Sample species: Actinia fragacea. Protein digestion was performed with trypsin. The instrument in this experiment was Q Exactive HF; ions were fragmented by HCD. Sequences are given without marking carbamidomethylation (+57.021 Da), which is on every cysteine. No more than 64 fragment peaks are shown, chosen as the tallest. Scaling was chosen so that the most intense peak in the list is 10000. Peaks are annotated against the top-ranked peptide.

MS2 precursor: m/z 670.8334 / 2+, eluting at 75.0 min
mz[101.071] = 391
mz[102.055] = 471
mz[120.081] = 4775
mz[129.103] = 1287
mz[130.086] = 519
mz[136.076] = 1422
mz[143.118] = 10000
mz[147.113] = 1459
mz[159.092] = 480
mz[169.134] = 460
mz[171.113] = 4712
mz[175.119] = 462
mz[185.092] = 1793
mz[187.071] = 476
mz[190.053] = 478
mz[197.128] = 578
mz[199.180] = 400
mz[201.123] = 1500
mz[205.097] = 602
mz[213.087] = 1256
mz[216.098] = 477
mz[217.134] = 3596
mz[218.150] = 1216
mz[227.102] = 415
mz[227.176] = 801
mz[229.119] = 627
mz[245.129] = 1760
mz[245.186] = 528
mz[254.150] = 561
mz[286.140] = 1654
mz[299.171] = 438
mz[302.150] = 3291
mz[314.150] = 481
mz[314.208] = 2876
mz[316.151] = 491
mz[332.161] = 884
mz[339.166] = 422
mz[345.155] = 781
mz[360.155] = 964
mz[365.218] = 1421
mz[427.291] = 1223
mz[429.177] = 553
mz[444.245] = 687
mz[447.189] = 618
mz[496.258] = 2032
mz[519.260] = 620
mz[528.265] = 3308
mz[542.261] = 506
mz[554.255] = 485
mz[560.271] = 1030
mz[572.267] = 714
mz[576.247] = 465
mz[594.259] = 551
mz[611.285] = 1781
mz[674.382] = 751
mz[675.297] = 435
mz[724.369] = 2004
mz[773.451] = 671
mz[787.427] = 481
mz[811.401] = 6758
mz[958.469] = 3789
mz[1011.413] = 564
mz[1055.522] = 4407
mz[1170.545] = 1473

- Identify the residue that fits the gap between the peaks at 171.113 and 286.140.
  That is a gap of 115.027, so it matches aspartate (D) (residue mass 115.027).

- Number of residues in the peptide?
  12 amino acid residues.

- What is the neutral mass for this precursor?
  1339.652 Da, calculated as (m/z − 1.00728) × 2.

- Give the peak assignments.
  120.081 → F immonium
129.103 → y1-H2O
130.086 → y1-NH3
143.118 → a2
147.113 → y1
171.113 → b2
185.092 → internal DP-CO
201.123 → y2-NH3
213.087 → internal DP
217.134 → internal PF-CO
218.150 → y2
229.119 → internal ID
245.129 → internal PF
286.140 → b3
314.150 → internal PFS-H2O
316.151 → internal SLD
332.161 → internal PFS
360.155 → internal DPF
365.218 → y3
447.189 → internal DPFS
496.258 → y4
519.260 → y9-H2O 2+
528.265 → y9 2+
560.271 → internal PFSLD
594.259 → y5-NH3
611.285 → y5
724.369 → y6
811.401 → y7
958.469 → y8
1055.522 → y9
1170.545 → y10

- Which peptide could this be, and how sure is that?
  GIDPFSLDMFAK
Probability: 99%
Not ruled out: none close

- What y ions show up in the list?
  y1, y2, y3, y4, y5, y6, y7, y8, y9 and y10.

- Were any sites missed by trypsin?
  No site was missed.

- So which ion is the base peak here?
  m/z 143.118, ion a2, the first 2 residues (GI), charge 1+, minus CO.